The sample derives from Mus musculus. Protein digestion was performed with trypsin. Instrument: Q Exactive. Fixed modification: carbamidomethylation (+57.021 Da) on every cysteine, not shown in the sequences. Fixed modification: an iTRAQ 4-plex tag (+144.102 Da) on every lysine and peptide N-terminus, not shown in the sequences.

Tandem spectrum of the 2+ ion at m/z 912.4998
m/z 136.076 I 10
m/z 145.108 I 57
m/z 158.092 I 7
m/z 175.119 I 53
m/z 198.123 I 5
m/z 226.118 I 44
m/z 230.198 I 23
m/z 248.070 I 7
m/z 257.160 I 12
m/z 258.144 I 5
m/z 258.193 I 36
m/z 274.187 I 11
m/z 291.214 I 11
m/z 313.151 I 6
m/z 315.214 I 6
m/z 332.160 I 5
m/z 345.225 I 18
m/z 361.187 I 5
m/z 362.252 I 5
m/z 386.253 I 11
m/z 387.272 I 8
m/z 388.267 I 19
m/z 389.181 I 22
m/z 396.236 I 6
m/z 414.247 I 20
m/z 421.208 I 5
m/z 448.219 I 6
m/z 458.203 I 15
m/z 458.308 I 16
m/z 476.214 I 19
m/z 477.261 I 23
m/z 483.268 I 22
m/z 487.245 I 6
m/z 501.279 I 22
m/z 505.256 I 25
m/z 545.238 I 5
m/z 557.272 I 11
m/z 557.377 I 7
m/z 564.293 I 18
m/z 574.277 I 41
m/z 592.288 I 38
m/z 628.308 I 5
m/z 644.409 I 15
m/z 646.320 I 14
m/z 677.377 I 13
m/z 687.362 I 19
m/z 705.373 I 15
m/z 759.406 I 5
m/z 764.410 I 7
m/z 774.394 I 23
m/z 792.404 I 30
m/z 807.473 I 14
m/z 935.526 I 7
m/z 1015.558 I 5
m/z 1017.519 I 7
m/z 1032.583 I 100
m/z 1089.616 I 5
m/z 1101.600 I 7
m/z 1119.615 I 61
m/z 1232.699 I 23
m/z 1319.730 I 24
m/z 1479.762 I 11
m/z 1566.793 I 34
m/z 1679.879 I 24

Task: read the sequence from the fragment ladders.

At charge 2+, a precursor m/z of 912.4998 gives a neutral mass of 1822.985 Da.

y series, reading in from the C-terminus, initial value water plus a proton (19.018):
y1 175.119: +156.101 = R
y2 274.187: +99.068 = V
y3 387.272: +113.085 = L/I
y4 458.308: +71.036 = A
y5 557.377: +99.069 = V
y6 644.409: +87.032 = S
y7 807.473: +163.064 = Y
y8 935.526: +128.053 = Q
y9 1032.583: +97.057 = P
y10 1119.615: +87.032 = S
y11 1232.699: +113.084 = L/I
y12 1319.730: +87.031 = S
y13 1479.762: +160.032 = C(+57.02)
y14 1566.793: +87.031 = S
Interval from the last y ion to the full peptide (MH+): 257.20 = L/I with the terminal +144.10

b series (read from the N-terminus; start 1.007, a proton):
b1 258.193: +257.186 = L/I with the terminal +144.10
b2 345.225: +87.032 = S
b3 505.256: +160.031 = C(+57.02)
b4 592.288: +87.032 = S
b5 705.373: +113.085 = L/I
b6 792.404: +87.031 = S
b8 1017.519: +225.115 = a gap that fits P + Q (order open)

Match = LSCSLSPQYSVAIVR, mass (calc.) = 1822.973 Da. The masses do not tell L from I, so that choice is not read from the ladders.

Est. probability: 90%
Marked peaks: imm(Y) (136.076), tag ion (145.108), y1-NH3 (158.092), y1 (175.119), PQ-CO internal (198.123), PQ internal (226.118), a1 (230.198), SC internal (248.070), y2-NH3 (257.160), SVA internal (258.144), b1 (258.193), y2 (274.187), SPQ internal (313.151), b2 (345.225), y3 (387.272), PQY internal (389.181), YSVA internal (421.208), y4 (458.308), SPQY internal (476.214), a3 (477.261), b3-H2O (487.245), b3 (505.256), y5 (557.377), a4 (564.293), b4-H2O (574.277), b4 (592.288), y6 (644.409), PQYSVA internal (646.320), a5 (677.377), b5-H2O (687.362), b5 (705.373), a6 (764.410), b6-H2O (774.394), b6 (792.404), y7 (807.473), y8 (935.526), y9-NH3 (1015.558), b8 (1017.519), y9 (1032.583), y10-H2O (1101.600), y10 (1119.615), y11 (1232.699), y12 (1319.730), y13 (1479.762), y14 (1566.793)